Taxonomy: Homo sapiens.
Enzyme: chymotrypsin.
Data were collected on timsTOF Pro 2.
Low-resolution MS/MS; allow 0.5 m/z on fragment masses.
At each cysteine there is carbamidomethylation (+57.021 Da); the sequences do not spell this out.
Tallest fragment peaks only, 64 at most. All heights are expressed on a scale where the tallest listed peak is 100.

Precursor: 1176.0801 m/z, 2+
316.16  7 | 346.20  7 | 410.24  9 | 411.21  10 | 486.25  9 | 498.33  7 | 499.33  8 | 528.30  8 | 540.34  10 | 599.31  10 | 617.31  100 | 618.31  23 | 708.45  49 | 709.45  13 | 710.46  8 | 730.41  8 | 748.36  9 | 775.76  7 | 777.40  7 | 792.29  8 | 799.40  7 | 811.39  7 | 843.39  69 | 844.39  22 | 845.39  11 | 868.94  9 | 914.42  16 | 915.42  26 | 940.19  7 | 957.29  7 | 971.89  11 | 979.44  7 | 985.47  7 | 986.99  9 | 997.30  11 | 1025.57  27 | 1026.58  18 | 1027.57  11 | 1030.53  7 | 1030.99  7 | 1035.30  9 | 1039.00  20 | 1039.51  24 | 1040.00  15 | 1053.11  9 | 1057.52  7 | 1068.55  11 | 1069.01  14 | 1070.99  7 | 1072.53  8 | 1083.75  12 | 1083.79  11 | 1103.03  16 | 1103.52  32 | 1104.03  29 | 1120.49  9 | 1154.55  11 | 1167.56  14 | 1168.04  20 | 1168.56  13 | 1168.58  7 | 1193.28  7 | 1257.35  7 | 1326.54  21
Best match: IVERPLPGYPDAEAPEPSSAGAQ
Assignment confidence: fairly high
Alternatives: nothing close
Mods: none
Molecular formula: C103H159N27O36
Calculated monoisotopic mass: 2350.1441 Da
Error: +0.7 ppm
Explained intensity: 47%
Backbone bonds with an ion: 9 of 22
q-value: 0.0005
Source protein: Caveolae-associated protein 1 (CAVIN1, Q6NZI2)
Residues: 8-30
Taxon: Homo sapiens
Precursor neutral mass: 2350.146 Da
Termini: one end was not made by the enzyme
What each peak is: 617.31 y7, 843.39 y9, 708.45 b6, 1103.52 b22++, 1025.57 b9, 618.31 y7 isotope, 844.39 y9 isotope, 1326.54 y14, 1039.00 b20++, 1026.58 b9 isotope, 914.42 y10, 709.45 b6 isotope, 599.31 y7-H2O, 346.20 y4, 498.33 b4, 777.40 a7